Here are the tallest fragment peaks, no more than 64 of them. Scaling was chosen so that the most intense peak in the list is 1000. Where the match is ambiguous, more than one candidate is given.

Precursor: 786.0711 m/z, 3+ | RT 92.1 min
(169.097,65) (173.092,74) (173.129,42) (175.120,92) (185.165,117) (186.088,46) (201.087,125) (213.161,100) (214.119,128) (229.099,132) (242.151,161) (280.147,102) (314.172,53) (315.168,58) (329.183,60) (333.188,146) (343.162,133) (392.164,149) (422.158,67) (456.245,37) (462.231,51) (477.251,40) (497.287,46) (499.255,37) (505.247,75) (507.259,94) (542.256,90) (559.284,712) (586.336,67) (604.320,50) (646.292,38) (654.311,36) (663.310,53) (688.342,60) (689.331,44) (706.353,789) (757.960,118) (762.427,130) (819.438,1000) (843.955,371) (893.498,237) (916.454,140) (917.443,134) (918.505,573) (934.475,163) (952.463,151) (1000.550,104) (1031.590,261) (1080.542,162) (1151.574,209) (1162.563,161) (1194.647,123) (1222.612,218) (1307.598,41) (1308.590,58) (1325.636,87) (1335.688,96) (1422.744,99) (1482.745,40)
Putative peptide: LQSYVNAGTPMYLVIFPEGTR - almost certain, 99%
Chemical formula: C108H166N26O31S
Theoretical neutral mass: 2355.1933 Da
Matched intensity: 62%
Backbone bonds with an ion: 12 of 20
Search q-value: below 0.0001
Taxon: Mus musculus
Neutral mass: 2355.191 Da
Stretches of unproven order: L1-Q2, Y4-T9, P10-M11, G19-T20
Peak labels:
  175.120 y1
  333.188 y3
  462.231 y4
  559.284 y5
  280.147 y5++
  706.353 y6
  819.438 y7
  918.505 y8
  1031.590 y9
  1194.647 y10
  1422.744 y12
  242.151 b2
  329.183 b3
  1162.563 b11
  542.256 y5-NH3
  689.331 y6-NH3
  916.454 b9-H2O
  917.443 b9-NH3
  1308.590 b12-NH3
  185.165 LV-CO internal
  186.088 NA internal
  213.161 LV internal
  229.099 PM internal
  392.164 PMY internal
  505.247 PMYL internal
  604.320 PMYLV internal
Looks chimeric with: AAAEIYEEFLAAFEGSDGNKVK, charge 3, m/z 787.05; its peaks: b3 214.119, b4 343.162, b5 456.245, y11 1151.574, y12 1222.612, y13 1335.688

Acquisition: Material from Mus musculus was analysed. Sample conditions: material: nuclear extract; extract: GFP-trap immunoprecipitate. Proteins were digested with trypsin. Fragmentation by HCD; spectra measured on Q Exactive HF-X.